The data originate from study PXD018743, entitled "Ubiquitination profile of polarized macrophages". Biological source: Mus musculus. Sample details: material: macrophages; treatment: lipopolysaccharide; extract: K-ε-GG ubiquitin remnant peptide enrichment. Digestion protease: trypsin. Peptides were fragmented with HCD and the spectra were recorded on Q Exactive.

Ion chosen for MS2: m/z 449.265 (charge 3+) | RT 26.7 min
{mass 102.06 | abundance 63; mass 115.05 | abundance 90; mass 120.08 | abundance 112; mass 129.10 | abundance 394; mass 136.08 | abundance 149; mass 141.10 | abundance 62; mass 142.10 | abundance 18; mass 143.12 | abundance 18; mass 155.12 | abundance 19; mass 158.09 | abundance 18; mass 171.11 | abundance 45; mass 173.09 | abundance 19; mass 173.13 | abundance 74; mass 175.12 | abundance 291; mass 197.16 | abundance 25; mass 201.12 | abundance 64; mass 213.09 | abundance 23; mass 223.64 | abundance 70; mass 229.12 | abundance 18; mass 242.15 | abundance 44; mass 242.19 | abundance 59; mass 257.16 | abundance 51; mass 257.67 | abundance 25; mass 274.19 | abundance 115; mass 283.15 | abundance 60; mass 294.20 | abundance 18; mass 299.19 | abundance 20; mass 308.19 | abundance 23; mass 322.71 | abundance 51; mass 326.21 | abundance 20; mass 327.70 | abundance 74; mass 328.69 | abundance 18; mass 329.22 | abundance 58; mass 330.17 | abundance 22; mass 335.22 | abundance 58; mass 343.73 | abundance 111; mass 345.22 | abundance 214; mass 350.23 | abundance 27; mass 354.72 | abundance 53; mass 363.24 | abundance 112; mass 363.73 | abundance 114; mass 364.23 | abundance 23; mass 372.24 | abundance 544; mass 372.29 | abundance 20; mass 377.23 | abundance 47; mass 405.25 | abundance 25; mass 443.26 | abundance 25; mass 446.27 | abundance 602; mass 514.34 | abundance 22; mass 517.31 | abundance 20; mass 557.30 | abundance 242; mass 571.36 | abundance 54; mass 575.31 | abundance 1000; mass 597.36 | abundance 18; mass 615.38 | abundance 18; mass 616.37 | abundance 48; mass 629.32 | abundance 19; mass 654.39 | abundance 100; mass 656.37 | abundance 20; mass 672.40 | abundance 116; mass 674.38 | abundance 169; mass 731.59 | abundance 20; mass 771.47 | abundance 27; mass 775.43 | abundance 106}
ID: KLSK(+114.04)TVETAVR - 0.99
Mods: a diglycine remnant of ubiquitin on K4
Chemical formula: C57H104N18O19
Calculated monoisotopic mass: 1344.7725 Da
Matched intensity: 61%
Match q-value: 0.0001
From protein: Macrophage-expressed gene 1 protein (Mpeg1, A1L314)
Location: 329-339
Fragment matches: 575.31 [y5] | 446.27 [y4] | 175.12 [y1] | 557.30 [y5-H2O] | 345.22 [y3] | 674.38 [y6] | 672.40 [b5] | 274.19 [y2] | 775.43 [y7] | 654.39 [b5-H2O] | 327.70 [b5-H2O++] | 173.13 [internal LS-CO] | 223.64 [y4++] | 201.12 [internal LS] | 102.06 [Imm-E] | 242.19 [b2] | 329.22 [b3] | 571.36 [b4] | 257.16 [y2-NH3] | 377.23 [b6-H2O++] | 171.11 [internal AV] | 771.47 [b6] | 443.26 [precursor-H2O+++] | 656.37 [y6-H2O] | 173.09 [internal TA] | 229.12 [internal VE] | 143.12 [internal AV-CO] | 328.69 [y6-H2O++] | 158.09 [y1-NH3]